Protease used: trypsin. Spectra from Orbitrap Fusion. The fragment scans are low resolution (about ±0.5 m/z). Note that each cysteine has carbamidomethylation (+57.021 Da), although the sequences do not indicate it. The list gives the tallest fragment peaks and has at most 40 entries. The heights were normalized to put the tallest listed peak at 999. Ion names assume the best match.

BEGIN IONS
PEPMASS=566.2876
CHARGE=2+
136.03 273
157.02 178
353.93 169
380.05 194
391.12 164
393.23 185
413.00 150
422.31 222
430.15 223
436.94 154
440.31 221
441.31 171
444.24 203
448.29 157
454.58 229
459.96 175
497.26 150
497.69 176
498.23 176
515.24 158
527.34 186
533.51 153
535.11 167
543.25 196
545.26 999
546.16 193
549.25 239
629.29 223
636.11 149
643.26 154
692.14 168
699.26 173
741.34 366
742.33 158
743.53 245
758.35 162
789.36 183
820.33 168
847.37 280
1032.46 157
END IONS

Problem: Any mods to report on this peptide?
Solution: No reportable modification.

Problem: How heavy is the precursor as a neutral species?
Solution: It comes to 1130.561 Da, via (m/z − 1.00728) × 2.

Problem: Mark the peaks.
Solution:
- 448.29: y4
- 545.26: y5
- 692.14: y6
- 789.36: y7
- 1032.46: y10
- 157.02: b2
- 440.31: b5
- 430.15: y4-H2O
- 527.34: y5-H2O
- 422.31: b5-H2O
- 546.16: y5 iso1

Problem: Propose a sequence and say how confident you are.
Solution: VGEGPFPTEAK
ID confidence: high, 99%
Close rivals: -